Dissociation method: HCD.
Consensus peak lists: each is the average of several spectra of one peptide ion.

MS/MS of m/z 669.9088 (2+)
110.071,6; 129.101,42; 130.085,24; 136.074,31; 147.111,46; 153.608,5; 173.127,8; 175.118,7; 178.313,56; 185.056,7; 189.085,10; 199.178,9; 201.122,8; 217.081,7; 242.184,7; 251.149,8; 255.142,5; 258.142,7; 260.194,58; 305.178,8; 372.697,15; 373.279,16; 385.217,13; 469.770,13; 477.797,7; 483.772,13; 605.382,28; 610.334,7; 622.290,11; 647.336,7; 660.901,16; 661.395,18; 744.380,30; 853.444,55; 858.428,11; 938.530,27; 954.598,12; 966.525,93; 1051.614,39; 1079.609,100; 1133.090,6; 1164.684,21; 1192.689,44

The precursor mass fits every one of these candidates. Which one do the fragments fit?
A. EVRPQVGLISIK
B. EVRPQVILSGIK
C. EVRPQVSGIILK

Answer: C
Totals of matched b and y ions: 9 for A, 9 for B and 13 for C.

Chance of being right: 99%
Peak labels:
* 129.10 = y1-H2O
* 130.09 = y1-NH3
* 147.11 = y1
* 201.12 = a2
* 242.18 = y2-H2O
* 258.14 = internal-SGI
* 260.19 = y2
* 373.28 = y3
* 385.22 = b3
* 477.80 = y9++
* 483.77 = b9++
* 605.38 = y11++
* 610.33 = b5
* 660.90 = p-H2O++
* 661.40 = p-NH3++
* 853.44 = b8
* 938.53 = a9
* 954.60 = y9
* 966.53 = b9
* 1051.61 = a10
* 1079.61 = b10
* 1164.68 = a11
* 1192.69 = b11